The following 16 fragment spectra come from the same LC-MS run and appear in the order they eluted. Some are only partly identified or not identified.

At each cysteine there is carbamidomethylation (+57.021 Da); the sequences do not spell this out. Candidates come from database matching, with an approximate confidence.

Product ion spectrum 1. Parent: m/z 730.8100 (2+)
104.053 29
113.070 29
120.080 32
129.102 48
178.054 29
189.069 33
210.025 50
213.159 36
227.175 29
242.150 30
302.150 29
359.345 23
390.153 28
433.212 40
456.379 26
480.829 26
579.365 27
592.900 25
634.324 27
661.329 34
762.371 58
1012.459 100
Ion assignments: y4 at 433.212, y6 at 661.329, y7 at 762.371, y9 at 1012.459, b2 at 189.069, M immonium at 104.053
ID: GMEMSYTLDGNSR
How sure: probable

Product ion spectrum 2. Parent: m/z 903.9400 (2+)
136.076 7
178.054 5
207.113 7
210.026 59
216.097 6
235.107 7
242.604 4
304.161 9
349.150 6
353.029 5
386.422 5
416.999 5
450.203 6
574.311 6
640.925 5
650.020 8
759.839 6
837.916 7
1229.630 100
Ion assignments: y4 at 574.311, y11 at 1229.630, b2 at 235.107, b3 at 349.150, b4 at 450.203, a2 at 207.113, internal-NT at 216.097, Y immonium at 136.076
ID: AYNTQPETASGIWNVR
How sure: probable

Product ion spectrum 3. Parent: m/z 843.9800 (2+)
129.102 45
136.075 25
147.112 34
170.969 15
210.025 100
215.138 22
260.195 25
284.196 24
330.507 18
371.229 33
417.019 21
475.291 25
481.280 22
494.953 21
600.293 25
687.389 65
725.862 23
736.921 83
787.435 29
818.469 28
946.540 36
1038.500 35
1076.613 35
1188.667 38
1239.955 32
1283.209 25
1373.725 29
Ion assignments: y1 at 147.112, y2 at 260.195, y4 at 475.291, y7 at 818.469, y8 at 946.540, y10 at 1188.667, y12²⁺ at 687.389, y13²⁺ at 736.921, y14²⁺ at 787.435, b2 at 215.138, b4 at 371.229, y1-H2O at 129.102, b5-H2O at 481.280
ID: LTVGQLEKTELSQIK
How sure: probable

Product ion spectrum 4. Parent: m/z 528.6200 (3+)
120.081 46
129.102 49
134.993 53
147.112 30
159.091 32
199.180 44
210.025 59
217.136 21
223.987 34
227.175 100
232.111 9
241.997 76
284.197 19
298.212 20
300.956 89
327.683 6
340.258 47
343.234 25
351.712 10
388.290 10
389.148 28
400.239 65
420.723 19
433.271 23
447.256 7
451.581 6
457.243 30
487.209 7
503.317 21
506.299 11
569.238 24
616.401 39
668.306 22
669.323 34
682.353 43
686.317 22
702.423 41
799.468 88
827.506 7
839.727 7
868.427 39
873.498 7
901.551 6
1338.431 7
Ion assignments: y1 at 147.112, y3 at 343.234, y4 at 506.299, y6 at 702.423, y6²⁺ at 351.712, y7 at 799.468, y7²⁺ at 400.239, b3 at 389.148, b6 at 686.317, y1-H2O at 129.102, b5-H2O at 569.238, b6-H2O at 668.306, internal-PPVY at 457.243
ID: CIDPTVVPPVYPVK
How sure: secure

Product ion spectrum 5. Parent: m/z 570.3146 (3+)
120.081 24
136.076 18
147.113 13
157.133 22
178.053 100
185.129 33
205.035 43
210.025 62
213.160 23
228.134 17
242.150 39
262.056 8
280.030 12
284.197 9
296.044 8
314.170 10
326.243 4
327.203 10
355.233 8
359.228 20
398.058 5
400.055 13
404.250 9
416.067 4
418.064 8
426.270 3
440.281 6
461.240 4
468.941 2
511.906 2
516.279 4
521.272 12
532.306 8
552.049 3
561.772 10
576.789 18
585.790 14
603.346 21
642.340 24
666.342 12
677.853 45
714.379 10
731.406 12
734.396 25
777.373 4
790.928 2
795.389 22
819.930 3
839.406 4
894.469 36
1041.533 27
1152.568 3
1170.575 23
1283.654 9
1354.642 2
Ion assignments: y1 at 147.113, y4 at 532.306, y5 at 603.346, y6 at 731.406, y7 at 894.469, y8 at 1041.533, y8²⁺ at 521.272, y9 at 1170.575, y9²⁺ at 585.790, y10 at 1283.654, y10²⁺ at 642.340, y11²⁺ at 677.853, y12²⁺ at 734.396, y13²⁺ at 790.928, b3 at 242.150, b4 at 355.233, b5 at 426.270, y6-NH3 at 714.379, y9-H2O at 1152.568, y9-H2O²⁺ at 576.789, internal-LA-CO at 157.133, internal-LA at 185.129, internal-GLL at 284.197, internal-ALE at 314.170, internal-ALEF at 461.240, F immonium at 120.081, Y immonium at 136.076
ID: AGLLALEFYQAEQKK
How sure: secure

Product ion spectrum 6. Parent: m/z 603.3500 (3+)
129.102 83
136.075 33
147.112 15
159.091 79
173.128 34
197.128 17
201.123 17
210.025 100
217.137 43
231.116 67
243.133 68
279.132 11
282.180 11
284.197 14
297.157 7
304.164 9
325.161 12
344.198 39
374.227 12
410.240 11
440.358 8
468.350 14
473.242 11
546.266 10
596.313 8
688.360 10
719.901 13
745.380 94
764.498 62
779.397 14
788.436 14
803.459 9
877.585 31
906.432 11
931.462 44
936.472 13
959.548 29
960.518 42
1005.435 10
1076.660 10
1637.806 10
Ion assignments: y1 at 147.112, y6 at 688.360, y7 at 745.380, y8 at 931.462, b4 at 468.350, b8 at 764.498, b9 at 877.585, y1-H2O at 129.102, a4 at 440.358, internal-IPA at 282.180, internal-PAGA at 297.157, internal-PAGAL at 410.240, internal-PAGALW at 596.313, W immonium at 159.091
ID: KLLIPAGALWGANDIQK
How sure: probable

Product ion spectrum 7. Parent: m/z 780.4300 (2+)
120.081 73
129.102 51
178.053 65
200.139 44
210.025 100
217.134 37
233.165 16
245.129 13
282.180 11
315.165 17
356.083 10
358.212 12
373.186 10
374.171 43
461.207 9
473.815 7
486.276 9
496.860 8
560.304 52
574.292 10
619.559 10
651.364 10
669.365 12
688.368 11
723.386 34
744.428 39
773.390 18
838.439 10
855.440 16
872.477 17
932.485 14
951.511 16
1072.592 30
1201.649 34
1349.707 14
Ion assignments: y5 at 560.304, y7 at 744.428, y8 at 872.477, y10 at 1072.592, y11 at 1201.649, y13²⁺ at 723.386, b3 at 358.212, b5 at 574.292, y1-H2O at 129.102, y3-H2O at 315.165, b6-H2O at 669.365, internal-PFE at 374.171, internal-PFES at 461.207, F immonium at 120.081
ID: LPFESIQAINLEGK with an M+1 precursor
How sure: probable

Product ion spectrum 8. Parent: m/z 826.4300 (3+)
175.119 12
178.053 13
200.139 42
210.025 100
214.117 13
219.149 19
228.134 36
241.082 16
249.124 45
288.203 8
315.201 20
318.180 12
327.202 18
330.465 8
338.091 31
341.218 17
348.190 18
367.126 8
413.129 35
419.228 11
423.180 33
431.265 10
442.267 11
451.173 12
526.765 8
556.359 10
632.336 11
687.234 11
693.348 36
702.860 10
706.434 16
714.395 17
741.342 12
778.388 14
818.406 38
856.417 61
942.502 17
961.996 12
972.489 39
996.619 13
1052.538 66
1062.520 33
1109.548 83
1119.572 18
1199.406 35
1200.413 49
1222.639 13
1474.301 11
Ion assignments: y1 at 175.119, y2 at 288.203, y5 at 632.336, y11²⁺ at 741.342, b2 at 228.134, b3 at 341.218, b4 at 442.267, a2 at 200.139
ID: NLITLKLEAPQQM[+15.9949]YWNTELR
How sure: probable

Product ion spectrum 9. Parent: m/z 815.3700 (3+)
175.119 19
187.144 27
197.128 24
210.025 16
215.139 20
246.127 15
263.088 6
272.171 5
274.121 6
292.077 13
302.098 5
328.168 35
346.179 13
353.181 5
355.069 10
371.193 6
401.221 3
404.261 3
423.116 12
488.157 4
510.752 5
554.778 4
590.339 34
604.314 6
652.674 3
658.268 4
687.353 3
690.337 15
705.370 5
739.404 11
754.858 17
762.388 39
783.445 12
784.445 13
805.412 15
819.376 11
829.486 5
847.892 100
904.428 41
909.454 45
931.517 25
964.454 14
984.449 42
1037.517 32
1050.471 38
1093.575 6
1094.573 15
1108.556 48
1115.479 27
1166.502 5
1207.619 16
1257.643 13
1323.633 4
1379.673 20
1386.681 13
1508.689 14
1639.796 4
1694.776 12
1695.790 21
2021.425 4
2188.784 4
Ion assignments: y1 at 175.119, y3 at 404.261, y4 at 590.339, y5 at 705.370, y6 at 762.388, y7 at 909.454, y8 at 1037.517, y9 at 1108.556, y9²⁺ at 554.778, y10 at 1207.619, y10²⁺ at 604.314, y12 at 1379.673, y12²⁺ at 690.337, y13²⁺ at 754.858, y14²⁺ at 819.376, y15 at 1694.776, y15²⁺ at 847.892, y16²⁺ at 904.428, y17²⁺ at 984.449, y19²⁺ at 1115.479, b2 at 215.139, b3 at 346.179, y5-H2O at 687.353, y8-NH3²⁺ at 510.752, b2-H2O at 197.128, b3-H2O at 328.168, a2 at 187.144, internal-CI-CO at 246.127, internal-MM at 263.088, internal-CI at 274.121, internal-MC at 292.077, internal-EGD at 302.098, internal-MMC at 423.116, y15+i at 1695.790
ID: LTMMCIGEEGDVAQFGDWTKR
How sure: secure

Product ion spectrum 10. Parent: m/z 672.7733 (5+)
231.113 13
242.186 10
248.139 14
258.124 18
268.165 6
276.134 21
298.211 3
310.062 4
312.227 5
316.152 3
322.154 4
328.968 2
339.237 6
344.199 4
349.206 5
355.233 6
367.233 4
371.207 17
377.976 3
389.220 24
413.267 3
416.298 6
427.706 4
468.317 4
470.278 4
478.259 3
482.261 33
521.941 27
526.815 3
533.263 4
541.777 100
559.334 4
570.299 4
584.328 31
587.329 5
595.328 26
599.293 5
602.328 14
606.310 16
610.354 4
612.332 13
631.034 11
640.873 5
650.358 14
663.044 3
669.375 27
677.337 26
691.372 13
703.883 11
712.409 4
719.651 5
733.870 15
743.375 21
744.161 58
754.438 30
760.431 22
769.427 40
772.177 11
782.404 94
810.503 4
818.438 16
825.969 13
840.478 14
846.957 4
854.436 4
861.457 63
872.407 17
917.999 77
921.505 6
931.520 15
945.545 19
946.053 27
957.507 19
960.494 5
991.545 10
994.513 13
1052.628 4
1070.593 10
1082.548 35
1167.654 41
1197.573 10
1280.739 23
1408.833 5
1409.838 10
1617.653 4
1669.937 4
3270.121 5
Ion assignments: y3 at 349.206, y4 at 478.259, y5 at 606.310, y6 at 743.375, y7 at 872.407, y9 at 1082.548, y9²⁺ at 541.777, y10 at 1197.573, y10²⁺ at 599.293, y12²⁺ at 677.337, y13²⁺ at 733.870, y14²⁺ at 782.404, y14³⁺ at 521.941, y16³⁺ at 602.328, y17²⁺ at 960.494, b2 at 276.134, b3 at 389.220, y4-NH3²⁺ at 231.113, y7-H2O²⁺ at 427.706, y9-NH3²⁺ at 533.263, b2-H2O at 258.124, b3-H2O at 371.207, b10-H2O at 1167.654, b10-H2O²⁺ at 584.328, b13-NH3²⁺ at 712.409, b14-H2O²⁺ at 769.427, b15-H2O²⁺ at 825.969, a2 at 248.139, precursor-NH3⁵⁺ at 669.375, internal-LK at 242.186, internal-PIG at 268.165, internal-LKP at 339.237, internal-PIGV at 367.233, internal-PIGVD at 482.261, internal-PLYGR at 587.329
ID: QFLPLYGRPIAAIDLKPIGVDPLEHQETTK
How sure: probable

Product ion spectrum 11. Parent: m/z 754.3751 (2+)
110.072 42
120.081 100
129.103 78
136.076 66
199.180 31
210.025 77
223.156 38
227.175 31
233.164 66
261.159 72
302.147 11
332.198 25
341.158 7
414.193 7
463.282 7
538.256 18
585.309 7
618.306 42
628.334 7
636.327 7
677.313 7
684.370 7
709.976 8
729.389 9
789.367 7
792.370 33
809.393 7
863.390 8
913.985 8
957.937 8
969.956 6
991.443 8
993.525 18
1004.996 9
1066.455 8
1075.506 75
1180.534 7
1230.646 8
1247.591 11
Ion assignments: y5 at 618.306, y7 at 792.370, y9 at 1075.506, y9²⁺ at 538.256, y11 at 1247.591, b2 at 261.159, b3 at 332.198, y1-H2O at 129.103, a2 at 233.164, internal-PGW at 341.158, F immonium at 120.081
ID: LFATPWSSPGWMK
How sure: probable

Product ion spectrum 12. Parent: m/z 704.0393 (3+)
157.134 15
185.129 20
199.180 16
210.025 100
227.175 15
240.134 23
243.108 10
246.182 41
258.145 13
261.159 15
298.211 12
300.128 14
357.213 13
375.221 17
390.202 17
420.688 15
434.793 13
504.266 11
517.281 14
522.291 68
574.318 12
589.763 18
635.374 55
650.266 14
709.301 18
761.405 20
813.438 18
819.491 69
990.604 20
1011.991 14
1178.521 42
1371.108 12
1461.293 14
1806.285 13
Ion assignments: y2 at 246.182, y3 at 375.221, y4 at 522.291, y5 at 635.374, y7 at 819.491, b7 at 709.301, b13 at 1178.521, y3-H2O at 357.213, internal-IA-CO at 157.134, internal-IA at 185.129, internal-IL-CO at 199.180, internal-IL at 227.175, internal-EK-H2O at 240.134, internal-GGQ at 243.108, internal-EK at 258.145, internal-LF at 261.159, internal-IAI at 298.211, internal-GGGQ at 300.128, internal-LFE at 390.202
ID: YGIGSACIGGGQGIAILFEKV
How sure: probable

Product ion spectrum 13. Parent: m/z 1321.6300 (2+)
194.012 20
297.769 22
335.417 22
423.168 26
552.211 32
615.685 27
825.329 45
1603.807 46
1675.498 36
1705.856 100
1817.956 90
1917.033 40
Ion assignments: y16 at 1603.807, y18 at 1817.956, y19 at 1917.033, b6 at 825.329, internal-CYV at 423.168, internal-ECYV at 552.211
ID: ICECYVLTDNAEAAADTITSLIAK
How sure: uncertain

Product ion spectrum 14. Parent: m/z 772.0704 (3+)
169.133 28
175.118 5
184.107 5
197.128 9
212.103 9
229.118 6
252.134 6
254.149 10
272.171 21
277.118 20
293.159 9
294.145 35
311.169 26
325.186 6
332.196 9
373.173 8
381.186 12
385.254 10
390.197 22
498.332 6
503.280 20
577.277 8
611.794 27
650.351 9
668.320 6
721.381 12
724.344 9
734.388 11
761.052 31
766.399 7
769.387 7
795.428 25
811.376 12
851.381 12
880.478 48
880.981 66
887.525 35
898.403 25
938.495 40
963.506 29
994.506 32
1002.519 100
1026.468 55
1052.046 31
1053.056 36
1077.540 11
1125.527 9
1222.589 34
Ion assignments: y3 at 390.197, y4 at 503.280, y5 at 650.351, y6 at 721.381, y8 at 963.506, y13²⁺ at 795.428, y15²⁺ at 880.478, y17²⁺ at 1002.519, y18²⁺ at 1052.046, b2 at 212.103, b3 at 311.169, y3-NH3 at 373.173, b3-H2O at 293.159, b3-NH3 at 294.145, a2 at 184.107, precursor-NH3³⁺ at 766.399, internal-AFL at 332.196, y15²⁺+i at 880.981
ID: NPVEDGILRIEDLEAFLNEK
How sure: probable

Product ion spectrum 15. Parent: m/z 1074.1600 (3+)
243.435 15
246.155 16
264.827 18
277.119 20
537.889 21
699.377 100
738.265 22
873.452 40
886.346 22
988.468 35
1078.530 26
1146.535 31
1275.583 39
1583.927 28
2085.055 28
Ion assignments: y2 at 246.155, y6 at 699.377, y8 at 873.452, y9 at 988.468, y11 at 1146.535, y12 at 1275.583, internal-FE at 277.119
ID: MVSNWYAESFEDLLLFEASDSSPEQVAR
How sure: uncertain

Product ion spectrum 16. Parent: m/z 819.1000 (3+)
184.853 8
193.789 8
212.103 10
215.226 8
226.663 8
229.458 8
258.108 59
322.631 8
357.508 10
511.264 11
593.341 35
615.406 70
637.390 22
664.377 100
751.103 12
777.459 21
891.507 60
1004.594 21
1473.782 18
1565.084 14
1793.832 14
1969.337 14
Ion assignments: y5 at 593.341, y6 at 664.377, y7 at 777.459, y8 at 891.507, y9 at 1004.594, y12 at 1473.782, b3 at 258.108, internal-PN at 212.103, internal-LPNW at 511.264
ID: ADALPNWLTPWWLNIAYLAAR
How sure: probable

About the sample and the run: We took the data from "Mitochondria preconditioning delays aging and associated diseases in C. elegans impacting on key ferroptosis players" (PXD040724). The sample was prepared from Caenorhabditis elegans. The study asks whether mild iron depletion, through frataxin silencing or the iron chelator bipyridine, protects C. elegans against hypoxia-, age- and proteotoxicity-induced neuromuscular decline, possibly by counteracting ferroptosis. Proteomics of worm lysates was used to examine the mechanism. Recorded for this sample: material: whole worms; extract: tryptic digest of worm lysate. The peptides result from digestion with trypsin. Instrument for these spectra: Q Exactive.